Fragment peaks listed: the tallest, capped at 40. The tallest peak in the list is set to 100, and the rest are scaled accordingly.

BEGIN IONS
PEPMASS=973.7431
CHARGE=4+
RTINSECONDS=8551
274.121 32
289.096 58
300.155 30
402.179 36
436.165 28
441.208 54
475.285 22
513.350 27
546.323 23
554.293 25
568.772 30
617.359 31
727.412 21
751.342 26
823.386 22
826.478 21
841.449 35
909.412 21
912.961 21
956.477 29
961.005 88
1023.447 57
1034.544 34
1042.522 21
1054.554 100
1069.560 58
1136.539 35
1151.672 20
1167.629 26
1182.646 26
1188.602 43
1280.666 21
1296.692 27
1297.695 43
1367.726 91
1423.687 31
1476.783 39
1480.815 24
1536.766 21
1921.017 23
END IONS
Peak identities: 274.121 [internal LC(cam)], 289.096 [internal C(cam)Q], 402.179 [internal LC(cam)Q], 436.165 [internal C(cam)QF], 441.208 [internal PSQQ], 475.285 [y4+], 546.323 [y5+], 554.293 [internal PSQQI], 568.772 [b10++], 617.359 [y6+], 751.342 [b6+], 841.449 [y8+], 909.412 [b8+], 956.477 [y9+], 961.005 [y18++], 1023.447 [b9+], 1034.544 [y19++], 1069.560 [y10+], 1136.539 [b10+], 1182.646 [y11+], 1296.692 [y12+], 1367.726 [y13+], 1423.687 [b13+], 1480.815 [y14+], 1536.766 [b14+], 1921.017 [y18+]
Hits:
* KEMAQYASNITSVLC(cam)QFPSQQIANILDSHAATLNK: 99%
Modifications: carbamidomethylation on C15
Elemental formula: C168H271N47O55S2
Precursor error: +3.5 ppm
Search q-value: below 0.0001
Protein: acetyl-CoA carboxylase (acaca, A0A8C4HG19)
Protein's organism: Dicentrarchus labrax
Precursor neutral mass: 3890.943 Da

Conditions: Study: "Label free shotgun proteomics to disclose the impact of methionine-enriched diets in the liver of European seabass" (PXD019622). The material is from Dicentrarchus labrax. Sample details: material: liver; time: 85 days of feeding. The digestion used trypsin. The peptides were measured on Q Exactive.